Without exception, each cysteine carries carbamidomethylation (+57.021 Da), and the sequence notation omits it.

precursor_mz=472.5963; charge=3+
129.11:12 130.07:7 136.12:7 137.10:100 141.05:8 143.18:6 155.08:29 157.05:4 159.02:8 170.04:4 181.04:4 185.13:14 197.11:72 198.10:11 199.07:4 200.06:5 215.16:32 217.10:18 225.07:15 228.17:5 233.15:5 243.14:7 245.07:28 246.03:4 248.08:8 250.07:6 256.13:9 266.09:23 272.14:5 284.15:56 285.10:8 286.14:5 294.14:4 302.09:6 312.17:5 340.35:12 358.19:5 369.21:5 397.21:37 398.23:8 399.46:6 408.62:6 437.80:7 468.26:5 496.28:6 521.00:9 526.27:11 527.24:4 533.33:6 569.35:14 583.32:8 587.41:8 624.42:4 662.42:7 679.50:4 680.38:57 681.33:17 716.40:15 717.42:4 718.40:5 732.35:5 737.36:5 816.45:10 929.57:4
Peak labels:
137.10	y_1-H2O
155.08	y_1
159.02	Imm-W
215.16	a_2
225.07	b_2-H2O
243.14	b_2
266.09	y_2-H2O
284.15	y_2
358.19	b_3
397.21	y_3
398.23	y_3 M+1
521.00	y_8-H2O^2
583.32	y_4
587.41	y_9^2
680.38	y_5
681.33	y_5 M+1
718.40	b_6-H2O
816.45	y_6
929.57	y_7
Match: ELDELK[Label:13C(6)15N(2)]PWIEK[Label:13C(6)15N(2)], probability 99%
Elemental formula: C53[13C]12H102N10[15N]4O20
Bond coverage: 9 of 10
Species: Homo sapiens
Neutral mass: 1414.767 Da
Order not shown by the fragments: E1-L2

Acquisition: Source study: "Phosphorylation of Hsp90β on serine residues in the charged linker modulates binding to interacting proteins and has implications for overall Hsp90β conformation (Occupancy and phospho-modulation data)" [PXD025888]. Sample species: Homo sapiens. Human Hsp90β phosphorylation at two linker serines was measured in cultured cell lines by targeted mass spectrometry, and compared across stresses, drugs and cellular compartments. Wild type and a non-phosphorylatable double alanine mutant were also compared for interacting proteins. Which instrument? Orbitrap Fusion. Expect fragment mass errors of up to 0.5 m/z.